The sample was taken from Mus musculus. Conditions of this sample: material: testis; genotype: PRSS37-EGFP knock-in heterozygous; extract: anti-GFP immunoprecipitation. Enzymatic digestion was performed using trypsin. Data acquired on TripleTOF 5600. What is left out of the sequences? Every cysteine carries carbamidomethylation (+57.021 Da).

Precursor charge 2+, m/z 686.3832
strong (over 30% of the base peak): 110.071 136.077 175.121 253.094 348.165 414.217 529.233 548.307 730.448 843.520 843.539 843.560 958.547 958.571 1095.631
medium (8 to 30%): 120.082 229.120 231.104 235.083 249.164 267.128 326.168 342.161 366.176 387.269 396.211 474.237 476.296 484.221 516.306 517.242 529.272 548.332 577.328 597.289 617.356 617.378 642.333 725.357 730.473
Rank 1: YLHDIITEVIR (0.99)
PTMs: none | Chemical formula: C63H102N16O18 | Share of listed intensity explained: 57% | Bond coverage: 8 of 10 | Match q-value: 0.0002 | Protein: TRAF3-interacting protein 1 (Traf3ip1, Q149C2) | Position in protein: 34-44 | Protein's organism: Mus musculus | Observed mass: 1370.752 Da
Fragment matches:
958.547	y_8
110.071	imm. H
253.094	internal HD
136.077	imm. Y
843.539	y_7
1095.631	y_9
548.307	y_9^2
414.217	b_3
730.448	y_6
529.233	b_4
175.121	y_1
642.333	b_5
366.176	internal LHD
617.356	y_5
396.211	b_3-H2O
387.269	y_3
249.164	a_2
516.306	y_4